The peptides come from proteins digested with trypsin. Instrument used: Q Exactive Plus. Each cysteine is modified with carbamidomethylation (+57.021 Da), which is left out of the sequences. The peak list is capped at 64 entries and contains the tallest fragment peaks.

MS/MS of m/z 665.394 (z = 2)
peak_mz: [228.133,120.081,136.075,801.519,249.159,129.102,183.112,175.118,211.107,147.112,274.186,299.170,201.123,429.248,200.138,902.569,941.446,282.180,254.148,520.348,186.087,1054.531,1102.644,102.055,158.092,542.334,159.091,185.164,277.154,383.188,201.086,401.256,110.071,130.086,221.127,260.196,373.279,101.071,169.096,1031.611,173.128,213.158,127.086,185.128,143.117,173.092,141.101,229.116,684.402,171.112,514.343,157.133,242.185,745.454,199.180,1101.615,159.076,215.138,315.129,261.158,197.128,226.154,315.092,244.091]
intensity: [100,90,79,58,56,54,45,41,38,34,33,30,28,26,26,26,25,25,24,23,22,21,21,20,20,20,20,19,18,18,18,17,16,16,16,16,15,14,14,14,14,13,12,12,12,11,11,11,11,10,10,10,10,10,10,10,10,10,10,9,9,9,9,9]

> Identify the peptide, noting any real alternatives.
1. LNAETPALFLLK	99%

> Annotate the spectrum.
- 102.055: imm. E
- 120.081: imm. F
- 129.102: y1-H2O
- 130.086: y1-NH3
- 147.112: y1
- 200.138: a2
- 211.107: b2-NH3
- 228.133: b2
- 242.185: y2-H2O
- 260.196: y2
- 282.180: internal-PAL
- 299.170: b3
- 315.129: internal-NAE
- 373.279: y3
- 429.248: internal-PALF
- 520.348: y4
- 542.334: internal-PALFL
- 801.519: y7
- 902.569: y8
- 1031.611: y9
- 1102.644: y10

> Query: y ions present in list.
y1, y2, y3, y4, y7, y8, y9 and y10.

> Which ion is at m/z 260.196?
Identity of m/z 260.196: y2 - the last 2 residues (LK), charge 1+.